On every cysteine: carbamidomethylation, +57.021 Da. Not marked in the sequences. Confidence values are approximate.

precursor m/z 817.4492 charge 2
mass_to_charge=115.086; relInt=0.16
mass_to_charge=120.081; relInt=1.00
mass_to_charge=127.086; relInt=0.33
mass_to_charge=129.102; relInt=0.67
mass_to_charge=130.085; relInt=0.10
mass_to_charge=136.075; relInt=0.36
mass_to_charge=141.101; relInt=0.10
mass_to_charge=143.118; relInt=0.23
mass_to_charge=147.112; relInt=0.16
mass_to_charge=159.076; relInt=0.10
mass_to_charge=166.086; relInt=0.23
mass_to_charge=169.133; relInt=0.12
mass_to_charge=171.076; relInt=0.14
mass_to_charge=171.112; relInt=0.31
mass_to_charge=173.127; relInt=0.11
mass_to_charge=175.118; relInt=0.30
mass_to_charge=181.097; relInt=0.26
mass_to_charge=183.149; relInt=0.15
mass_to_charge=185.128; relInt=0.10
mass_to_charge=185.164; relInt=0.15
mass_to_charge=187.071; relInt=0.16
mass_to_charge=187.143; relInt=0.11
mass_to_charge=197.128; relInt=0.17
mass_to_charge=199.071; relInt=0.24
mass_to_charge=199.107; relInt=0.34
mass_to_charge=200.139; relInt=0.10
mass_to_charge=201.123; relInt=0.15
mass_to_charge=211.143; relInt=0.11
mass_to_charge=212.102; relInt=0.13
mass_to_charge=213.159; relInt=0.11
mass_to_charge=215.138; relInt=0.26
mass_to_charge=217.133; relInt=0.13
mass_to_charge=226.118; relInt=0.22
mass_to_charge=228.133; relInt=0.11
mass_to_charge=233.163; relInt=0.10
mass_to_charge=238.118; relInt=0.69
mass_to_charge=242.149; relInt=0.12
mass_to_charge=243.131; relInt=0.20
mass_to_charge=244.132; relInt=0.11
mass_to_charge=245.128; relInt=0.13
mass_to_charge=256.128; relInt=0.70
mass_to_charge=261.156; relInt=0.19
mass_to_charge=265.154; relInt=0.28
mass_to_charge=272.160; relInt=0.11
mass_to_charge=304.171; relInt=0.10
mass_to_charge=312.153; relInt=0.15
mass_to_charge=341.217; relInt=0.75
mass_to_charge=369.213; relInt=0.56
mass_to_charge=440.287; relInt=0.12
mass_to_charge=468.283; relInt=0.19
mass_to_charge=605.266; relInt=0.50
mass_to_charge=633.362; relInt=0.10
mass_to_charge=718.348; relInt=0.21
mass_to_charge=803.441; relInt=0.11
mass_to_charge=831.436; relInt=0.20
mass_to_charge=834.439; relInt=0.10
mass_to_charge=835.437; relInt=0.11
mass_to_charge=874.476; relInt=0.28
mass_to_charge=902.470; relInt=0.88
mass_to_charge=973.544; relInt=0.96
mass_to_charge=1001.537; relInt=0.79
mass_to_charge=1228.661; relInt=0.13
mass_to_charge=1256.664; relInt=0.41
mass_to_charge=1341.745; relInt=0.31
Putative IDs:
1. FREGDIIAVPTGIVF: 99%
Elemental formula: C77H120N18O21; Theoretical neutral mass: 1632.8875 Da; Matched intensity: 49%; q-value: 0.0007; Residues whose order the peaks leave open: F1-D5, P10-G12
Fragment ions:
| m/z | ion |
|---|---|
| 166.086 | y1 +F |
| 265.154 | y2 +V |
| 633.362 | y6 |
| 605.266 | b5 |
| 718.348 | b6 +I |
| 831.436 | b7 +I |
| 902.470 | b8 +A |
| 1001.537 | b9 +V |
| 1256.664 | b12 +PTG |
| 803.441 | a7 |
| 874.476 | a8 |
| 973.544 | a9 |
| 1228.661 | a12 |
| 238.118 | PTG-H2O internal |
| 256.128 | PTG internal |
| 272.160 | TGI internal |
| 369.213 | AVPT internal |
| 468.283 | PTGIV internal |
| 120.081 | F immonium |

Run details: enzyme=trypsin. Fragmentation was carried out by HCD.